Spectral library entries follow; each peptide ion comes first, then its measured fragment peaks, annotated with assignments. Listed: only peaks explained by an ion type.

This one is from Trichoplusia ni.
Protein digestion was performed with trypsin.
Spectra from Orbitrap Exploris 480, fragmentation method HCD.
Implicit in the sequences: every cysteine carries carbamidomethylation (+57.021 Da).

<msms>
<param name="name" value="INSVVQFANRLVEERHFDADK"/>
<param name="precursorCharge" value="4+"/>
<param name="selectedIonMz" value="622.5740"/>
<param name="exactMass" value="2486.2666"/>
<peaks>
  <peak mz="692.020" intensity="100" ion="y17+++"/>
  <peak mz="754.054" intensity="91" ion="y19+++"/>
  <peak mz="1037.527" intensity="91" ion="y17++"/>
  <peak mz="987.992" intensity="80" ion="y16++"/>
  <peak mz="923.961" intensity="69" ion="y15++"/>
  <peak mz="147.113" intensity="68" ion="y1"/>
  <peak mz="228.134" intensity="68" ion="b2"/>
  <peak mz="129.102" intensity="57" ion="y1-H2O"/>
  <peak mz="130.086" intensity="49" ion="y1-NH3"/>
  <peak mz="792.069" intensity="48" ion="y20+++"/>
  <peak mz="979.481" intensity="46" ion="y16-NH3++"/>
  <peak mz="159.113" intensity="45" ion="internal-SV-CO"/>
  <peak mz="659.331" intensity="45" ion="y16+++ 13C"/>
  <peak mz="915.444" intensity="44" ion="y15-NH3++"/>
  <peak mz="187.108" intensity="38" ion="internal-SV"/>
  <peak mz="725.376" intensity="35" ion="y18+++ 13C"/>
  <peak mz="333.176" intensity="35" ion="y3"/>
  <peak mz="658.998" intensity="33" ion="y16+++"/>
  <peak mz="211.107" intensity="30" ion="b2-NH3"/>
  <peak mz="202.082" intensity="29" ion="internal-NS"/>
  <peak mz="301.150" intensity="27" ion="internal-NSV"/>
  <peak mz="509.241" intensity="26" ion="y8++"/>
  <peak mz="850.431" intensity="25" ion="y14++"/>
  <peak mz="1087.564" intensity="25" ion="y18++ 13C"/>
  <peak mz="1029.017" intensity="24" ion="y17-NH3++"/>
  <peak mz="200.139" intensity="23" ion="a2"/>
  <peak mz="725.045" intensity="23" ion="y18+++"/>
  <peak mz="283.140" intensity="20" ion="internal-NSV-H2O"/>
  <peak mz="297.155" intensity="20" ion="b3-H2O"/>
  <peak mz="978.990" intensity="19" ion="y16-H2O++"/>
  <peak mz="262.140" intensity="17" ion="y2"/>
  <peak mz="315.167" intensity="16" ion="b3"/>
  <peak mz="174.088" intensity="13" ion="internal-NS-CO"/>
  <peak mz="616.311" intensity="12" ion="y15+++"/>
  <peak mz="1087.065" intensity="11" ion="y18++"/>
  <peak mz="120.081" intensity="10" ion="immonium F"/>
</peaks>
</msms>
Posterior probability: 0.99

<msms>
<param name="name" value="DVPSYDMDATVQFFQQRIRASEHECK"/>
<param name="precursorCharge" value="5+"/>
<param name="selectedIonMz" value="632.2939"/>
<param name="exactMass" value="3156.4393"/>
<peaks>
  <peak mz="187.108" intensity="100" ion="a2"/>
  <peak mz="655.324" intensity="48" ion="y15+++"/>
  <peak mz="722.364" intensity="31" ion="y17+++ 13C"/>
  <peak mz="688.345" intensity="27" ion="y16+++"/>
  <peak mz="136.076" intensity="27" ion="immonium Y"/>
  <peak mz="223.108" intensity="24" ion="internal-SY-CO"/>
  <peak mz="612.636" intensity="23" ion="y14+++"/>
  <peak mz="746.042" intensity="21" ion="y18+++ 13C"/>
  <peak mz="722.029" intensity="20" ion="y17+++"/>
  <peak mz="215.102" intensity="20" ion="b2"/>
  <peak mz="463.180" intensity="19" ion="internal-PSYD"/>
  <peak mz="949.775" intensity="19" ion="y23+++ 13C"/>
  <peak mz="307.143" intensity="19" ion="y2"/>
  <peak mz="866.072" intensity="19" ion="y21+++"/>
  <peak mz="709.247" intensity="18" ion="internal-PSYDMD"/>
  <peak mz="784.046" intensity="17" ion="y19+++"/>
  <peak mz="157.097" intensity="17" ion="internal-PS-CO"/>
  <peak mz="185.092" intensity="16" ion="internal-PS"/>
  <peak mz="745.709" intensity="13" ion="y18+++"/>
  <peak mz="129.102" intensity="13" ion="y1-H2O"/>
  <peak mz="827.732" intensity="13" ion="y20+++"/>
  <peak mz="920.427" intensity="12" ion="y22+++"/>
  <peak mz="1176.077" intensity="11" ion="b20-H2O++"/>
  <peak mz="982.479" intensity="11" ion="y15++"/>
  <peak mz="147.113" intensity="10" ion="y1"/>
  <peak mz="918.445" intensity="9" ion="y14++"/>
  <peak mz="251.103" intensity="8" ion="internal-SY"/>
  <peak mz="949.438" intensity="7" ion="y23+++"/>
  <peak mz="366.130" intensity="7" ion="internal-SYD"/>
  <peak mz="594.225" intensity="7" ion="internal-PSYDM"/>
  <peak mz="279.098" intensity="7" ion="internal-YD"/>
  <peak mz="1032.007" intensity="7" ion="y16++"/>
  <peak mz="973.973" intensity="6" ion="y15-NH3++"/>
  <peak mz="130.086" intensity="6" ion="y1-NH3"/>
  <peak mz="1241.085" intensity="6" ion="y20++"/>
  <peak mz="1082.530" intensity="6" ion="y17++"/>
</peaks>
</msms>
Posterior probability: 0.99

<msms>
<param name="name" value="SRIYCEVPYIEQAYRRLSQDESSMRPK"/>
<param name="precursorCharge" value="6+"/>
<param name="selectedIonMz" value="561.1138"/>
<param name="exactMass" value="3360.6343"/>
<peaks>
  <peak mz="786.394" intensity="100" ion="y19+++"/>
  <peak mz="809.361" intensity="71" ion="b6"/>
  <peak mz="732.039" intensity="65" ion="y18+++"/>
  <peak mz="233.128" intensity="41" ion="internal-PY-CO"/>
  <peak mz="136.076" intensity="31" ion="immonium Y"/>
  <peak mz="781.367" intensity="26" ion="a6"/>
  <peak mz="694.344" intensity="26" ion="y17+++"/>
  <peak mz="520.286" intensity="19" ion="b4"/>
  <peak mz="680.320" intensity="14" ion="b5"/>
  <peak mz="261.122" intensity="14" ion="internal-PY"/>
  <peak mz="651.334" intensity="11" ion="y16+++"/>
  <peak mz="405.185" intensity="11" ion="b6++"/>
  <peak mz="129.103" intensity="10" ion="y1-H2O"/>
  <peak mz="908.434" intensity="9" ion="b7"/>
  <peak mz="652.325" intensity="9" ion="a5"/>
  <peak mz="834.417" intensity="8" ion="y7"/>
  <peak mz="762.384" intensity="7" ion="b18+++"/>
  <peak mz="147.113" intensity="6" ion="y1"/>
  <peak mz="705.367" intensity="6" ion="y6"/>
  <peak mz="133.043" intensity="5" ion="immonium C(cam)"/>
  <peak mz="357.226" intensity="5" ion="b3"/>
  <peak mz="340.663" intensity="5" ion="b5++"/>
  <peak mz="492.294" intensity="4" ion="a4"/>
  <peak mz="618.341" intensity="4" ion="y5"/>
</peaks>
</msms>
Posterior probability: 0.99

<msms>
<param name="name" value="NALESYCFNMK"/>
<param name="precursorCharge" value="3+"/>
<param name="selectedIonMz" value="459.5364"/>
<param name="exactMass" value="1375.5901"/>
<peaks>
  <peak mz="136.076" intensity="100" ion="immonium Y"/>
  <peak mz="120.081" intensity="38" ion="immonium F"/>
  <peak mz="129.102" intensity="37" ion="y1-H2O"/>
  <peak mz="130.086" intensity="22" ion="y1-NH3"/>
  <peak mz="147.113" intensity="17" ion="y1"/>
  <peak mz="699.295" intensity="10" ion="y5"/>
  <peak mz="133.043" intensity="9" ion="immonium C(cam)"/>
  <peak mz="539.263" intensity="8" ion="y4"/>
  <peak mz="278.153" intensity="6" ion="y2"/>
  <peak mz="299.172" intensity="5" ion="b3"/>
  <peak mz="422.148" intensity="5" ion="internal-CFN"/>
  <peak mz="186.088" intensity="4" ion="b2"/>
  <peak mz="158.092" intensity="4" ion="a2"/>
  <peak mz="375.170" intensity="3" ion="y3-NH3"/>
  <peak mz="428.213" intensity="2" ion="b4"/>
</peaks>
</msms>
Posterior probability: 0.99